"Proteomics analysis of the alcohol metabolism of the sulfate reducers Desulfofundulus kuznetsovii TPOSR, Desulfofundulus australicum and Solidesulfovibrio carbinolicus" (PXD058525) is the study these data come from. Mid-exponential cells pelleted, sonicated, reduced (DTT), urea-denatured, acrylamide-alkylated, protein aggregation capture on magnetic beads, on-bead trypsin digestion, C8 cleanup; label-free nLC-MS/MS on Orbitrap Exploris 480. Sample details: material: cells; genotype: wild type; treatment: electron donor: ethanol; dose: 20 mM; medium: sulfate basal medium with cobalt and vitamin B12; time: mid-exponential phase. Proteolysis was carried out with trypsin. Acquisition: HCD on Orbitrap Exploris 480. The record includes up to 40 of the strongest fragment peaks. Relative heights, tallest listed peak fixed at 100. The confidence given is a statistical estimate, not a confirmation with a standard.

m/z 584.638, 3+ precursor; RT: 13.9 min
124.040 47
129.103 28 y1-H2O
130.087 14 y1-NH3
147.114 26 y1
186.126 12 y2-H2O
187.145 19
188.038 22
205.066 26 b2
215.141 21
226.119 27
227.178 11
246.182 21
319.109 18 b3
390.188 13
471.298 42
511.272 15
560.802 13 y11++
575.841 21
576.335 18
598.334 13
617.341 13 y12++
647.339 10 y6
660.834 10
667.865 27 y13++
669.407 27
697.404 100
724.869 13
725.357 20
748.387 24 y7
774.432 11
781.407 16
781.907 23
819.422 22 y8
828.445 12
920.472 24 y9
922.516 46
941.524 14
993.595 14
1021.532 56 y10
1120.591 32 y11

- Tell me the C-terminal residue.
  Lysine [K].

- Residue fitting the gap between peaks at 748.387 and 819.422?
  The residue mass of alanine (A) is 71.037, which matches the gap of 71.035.

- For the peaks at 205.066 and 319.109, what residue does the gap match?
  Observed difference: 114.043. Matching residue: asparagine (N). Residue mass: 114.043.

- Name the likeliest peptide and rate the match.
  GM(+15.99)NVTIVTTATADKEGK
P(correct): 0.99
Not ruled out: none close

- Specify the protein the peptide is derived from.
  Large ribosomal subunit protein uL5 (rplE, A0A4P6HML8, Solidesulfovibrio carbinolicus), residues 151 to 167.